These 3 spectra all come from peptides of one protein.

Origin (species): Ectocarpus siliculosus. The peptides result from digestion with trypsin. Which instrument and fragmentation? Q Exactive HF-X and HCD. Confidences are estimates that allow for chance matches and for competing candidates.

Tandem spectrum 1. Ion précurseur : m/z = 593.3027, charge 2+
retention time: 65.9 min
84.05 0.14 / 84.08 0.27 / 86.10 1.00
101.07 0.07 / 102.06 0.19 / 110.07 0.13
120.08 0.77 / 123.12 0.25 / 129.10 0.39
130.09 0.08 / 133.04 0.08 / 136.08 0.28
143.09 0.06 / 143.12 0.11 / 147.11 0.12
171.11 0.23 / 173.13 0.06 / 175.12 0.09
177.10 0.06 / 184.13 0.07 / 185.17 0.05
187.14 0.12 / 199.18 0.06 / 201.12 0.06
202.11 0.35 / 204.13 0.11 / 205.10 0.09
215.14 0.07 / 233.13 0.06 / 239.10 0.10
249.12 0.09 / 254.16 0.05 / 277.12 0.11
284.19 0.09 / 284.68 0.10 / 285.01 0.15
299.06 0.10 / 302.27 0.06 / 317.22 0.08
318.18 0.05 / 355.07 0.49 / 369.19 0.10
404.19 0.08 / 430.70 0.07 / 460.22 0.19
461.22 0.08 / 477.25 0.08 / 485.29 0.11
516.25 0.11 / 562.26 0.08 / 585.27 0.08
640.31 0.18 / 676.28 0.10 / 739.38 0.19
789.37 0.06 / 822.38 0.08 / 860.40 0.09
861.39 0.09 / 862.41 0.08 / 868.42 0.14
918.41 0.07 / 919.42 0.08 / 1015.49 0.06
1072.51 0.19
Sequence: IGFEVYC[+57.0215]IGK
ID confidence: firm
Peak labels:
147.11,y1
204.13,y2
317.22,y3
477.25,y4
640.31,y5
739.38,y6
868.42,y7
1015.49,y8
1072.51,y9
171.11,b2
318.18,b3
129.10,y1-H2O
130.09,y1-NH3
460.22,y4-NH3
143.12,a2
177.10,internal-GF-CO
205.10,internal-GF
249.12,internal-FE-CO
277.12,internal-FE
84.05,imm. E-H2O
84.08,imm. K-NH3
86.10,imm. L/I
102.06,imm. E
120.08,imm. F
133.04,imm. C(cam)
136.08,imm. Y

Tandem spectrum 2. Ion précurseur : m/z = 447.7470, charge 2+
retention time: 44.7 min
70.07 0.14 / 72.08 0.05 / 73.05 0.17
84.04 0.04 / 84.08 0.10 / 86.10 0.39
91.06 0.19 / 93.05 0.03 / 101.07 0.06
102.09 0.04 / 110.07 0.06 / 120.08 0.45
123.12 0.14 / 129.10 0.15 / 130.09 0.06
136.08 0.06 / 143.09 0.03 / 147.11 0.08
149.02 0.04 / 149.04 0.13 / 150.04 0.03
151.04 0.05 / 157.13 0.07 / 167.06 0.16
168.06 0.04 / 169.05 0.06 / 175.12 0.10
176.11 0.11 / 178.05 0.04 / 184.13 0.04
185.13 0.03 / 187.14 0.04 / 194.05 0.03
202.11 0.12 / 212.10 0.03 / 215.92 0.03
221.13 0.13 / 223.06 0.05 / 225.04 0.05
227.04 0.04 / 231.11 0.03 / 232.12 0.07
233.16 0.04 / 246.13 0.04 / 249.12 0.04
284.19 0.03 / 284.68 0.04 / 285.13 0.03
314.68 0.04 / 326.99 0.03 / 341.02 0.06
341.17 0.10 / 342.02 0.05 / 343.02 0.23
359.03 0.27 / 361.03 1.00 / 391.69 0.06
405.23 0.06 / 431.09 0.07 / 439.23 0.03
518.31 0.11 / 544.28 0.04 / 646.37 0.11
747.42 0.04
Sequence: FTQLMVR
ID confidence: firm
Peak labels:
175.12,y1
405.23,y3
518.31,y4
646.37,y5
747.42,y6
249.12,b2
231.11,b2-H2O
221.13,a2
439.23,p-NH3++
72.08,imm. V
84.04,imm. Q-NH3
86.10,imm. L/I
101.07,imm. Q
120.08,imm. F

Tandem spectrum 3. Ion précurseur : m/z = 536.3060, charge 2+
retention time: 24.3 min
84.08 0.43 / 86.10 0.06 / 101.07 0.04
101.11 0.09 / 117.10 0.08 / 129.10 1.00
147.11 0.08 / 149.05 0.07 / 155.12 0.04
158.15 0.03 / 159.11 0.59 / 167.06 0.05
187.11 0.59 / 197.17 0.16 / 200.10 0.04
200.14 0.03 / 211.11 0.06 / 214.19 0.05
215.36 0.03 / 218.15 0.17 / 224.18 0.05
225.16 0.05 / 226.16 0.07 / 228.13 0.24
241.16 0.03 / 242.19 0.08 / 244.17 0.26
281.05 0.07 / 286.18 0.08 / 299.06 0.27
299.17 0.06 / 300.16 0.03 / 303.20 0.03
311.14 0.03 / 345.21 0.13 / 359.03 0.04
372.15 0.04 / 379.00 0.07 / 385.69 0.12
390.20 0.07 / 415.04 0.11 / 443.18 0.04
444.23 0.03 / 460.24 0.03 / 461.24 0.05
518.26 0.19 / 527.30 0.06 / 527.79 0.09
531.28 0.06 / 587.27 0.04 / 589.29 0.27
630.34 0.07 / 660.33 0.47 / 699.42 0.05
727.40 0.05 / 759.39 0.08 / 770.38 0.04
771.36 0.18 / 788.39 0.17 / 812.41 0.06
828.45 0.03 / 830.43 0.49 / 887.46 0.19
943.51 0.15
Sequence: KIAEVADTPK
ID confidence: firm
Peak labels:
147.11,y1
244.17,y2
345.21,y3
460.24,y4
531.28,y5
630.34,y6
759.39,y7
830.43,y8
943.51,y9
242.19,b2
727.40,b7
828.45,b8
129.10,y1-H2O
226.16,y2-H2O
812.41,y8-H2O
224.18,b2-H2O
225.16,b2-NH3
101.11,a1
214.19,a2
527.30,p-H2O++
527.79,p-NH3++
300.16,internal-AEV
84.08,imm. K-NH3
86.10,imm. L/I
Further peaks fit a co-eluting peptide: SVVQAAGAGDAK (2+, m/z 537.28): b2 187.11, y2 218.15, b3 286.18, y4 390.20, y5 461.24, y6 518.26, y7 589.29, y8 660.33, y9 788.39, y10 887.46

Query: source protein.
UDP-glucose 6-dehydrogenase (UGD, D7FGR7).

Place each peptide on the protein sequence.
KIAEVADTPK (106-115), FTQLMVR (304-310), IGFEVYCIGK (446-455).

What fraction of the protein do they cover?
6% coverage, from 27 of 466 residues.